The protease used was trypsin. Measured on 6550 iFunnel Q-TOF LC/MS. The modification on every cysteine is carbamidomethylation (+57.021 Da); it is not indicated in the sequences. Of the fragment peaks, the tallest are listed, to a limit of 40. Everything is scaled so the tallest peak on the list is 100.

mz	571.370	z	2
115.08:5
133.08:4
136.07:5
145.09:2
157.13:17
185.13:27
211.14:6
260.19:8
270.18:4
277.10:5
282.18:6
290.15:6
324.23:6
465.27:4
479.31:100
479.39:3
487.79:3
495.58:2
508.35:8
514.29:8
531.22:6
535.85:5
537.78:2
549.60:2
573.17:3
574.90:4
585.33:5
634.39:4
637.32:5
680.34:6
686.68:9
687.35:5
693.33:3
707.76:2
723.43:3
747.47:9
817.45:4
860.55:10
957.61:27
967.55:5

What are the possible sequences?
ALPLLFNLIK
Probability: 0.99
Close rivals: -

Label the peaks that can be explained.
a2 at 157.13; b2 at 185.13; internal-LP at 211.14; y2 at 260.19; b3 at 282.18; internal-LPL at 324.23; y8++ at 479.31; b5 at 508.35; y9++ at 535.85; y5 at 634.39; y6 at 747.47; y7 at 860.55; y8 at 957.61

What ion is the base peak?
The ion at m/z 479.31 is y8++, corresponding to the last 8 residues (PLLFNLIK), charge 2+.

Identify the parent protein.
NLR family member X1 (NLRX1, Q86UT6), residues 548 to 557.